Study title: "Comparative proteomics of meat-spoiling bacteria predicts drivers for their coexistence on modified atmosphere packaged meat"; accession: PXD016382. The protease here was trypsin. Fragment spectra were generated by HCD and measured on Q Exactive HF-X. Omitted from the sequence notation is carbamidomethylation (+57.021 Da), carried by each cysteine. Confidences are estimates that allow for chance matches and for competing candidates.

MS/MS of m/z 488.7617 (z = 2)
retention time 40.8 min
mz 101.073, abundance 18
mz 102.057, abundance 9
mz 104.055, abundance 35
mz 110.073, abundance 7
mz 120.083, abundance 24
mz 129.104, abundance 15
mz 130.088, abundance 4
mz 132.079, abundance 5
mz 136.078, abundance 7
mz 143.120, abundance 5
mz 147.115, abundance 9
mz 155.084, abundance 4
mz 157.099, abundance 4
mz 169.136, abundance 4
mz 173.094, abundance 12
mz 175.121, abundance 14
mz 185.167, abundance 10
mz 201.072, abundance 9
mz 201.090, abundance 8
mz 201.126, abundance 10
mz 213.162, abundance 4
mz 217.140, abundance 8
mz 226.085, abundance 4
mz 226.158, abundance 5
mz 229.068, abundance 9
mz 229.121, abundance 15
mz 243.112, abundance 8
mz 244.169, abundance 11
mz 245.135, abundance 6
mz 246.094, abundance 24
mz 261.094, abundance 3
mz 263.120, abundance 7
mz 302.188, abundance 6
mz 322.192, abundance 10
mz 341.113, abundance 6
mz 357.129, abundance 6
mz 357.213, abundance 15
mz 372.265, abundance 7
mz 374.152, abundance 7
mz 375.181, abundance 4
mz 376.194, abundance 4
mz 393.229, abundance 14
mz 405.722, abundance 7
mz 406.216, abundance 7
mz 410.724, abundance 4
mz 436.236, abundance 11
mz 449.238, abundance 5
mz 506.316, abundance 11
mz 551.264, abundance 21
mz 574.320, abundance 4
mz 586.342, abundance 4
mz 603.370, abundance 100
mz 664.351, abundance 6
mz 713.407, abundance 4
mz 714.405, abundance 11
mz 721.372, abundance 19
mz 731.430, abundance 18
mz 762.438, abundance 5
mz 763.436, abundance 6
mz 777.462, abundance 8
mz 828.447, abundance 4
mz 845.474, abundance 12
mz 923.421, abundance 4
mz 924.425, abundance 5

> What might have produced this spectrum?
MNQPLAFR
Confidence: 99%

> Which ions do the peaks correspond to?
{"175.12": "y1 +R", "322.19": "y2 +F", "393.23": "y3 +A", "506.32": "y4 +L", "603.37": "y5 +P", "302.19": "y5^2", "731.43": "y6 +Q", "845.47": "y7 +N", "246.09": "b2 +MN", "374.15": "b3 +Q", "586.34": "y5-NH3", "714.41": "y6-NH3", "828.45": "y7-NH3", "229.07": "b2-NH3", "357.13": "b3-NH3", "243.11": "internal NQ", "101.07": "Imm-Q", "104.06": "Imm-M", "120.08": "Imm-F"}

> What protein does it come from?
Replication-associated recombination protein A (MX635_04970, A0AAW8R9L0, Carnobacterium divergens), residues 1 to 8 (not unique: other genes encoding it, 2).

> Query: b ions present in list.
b2 and b3.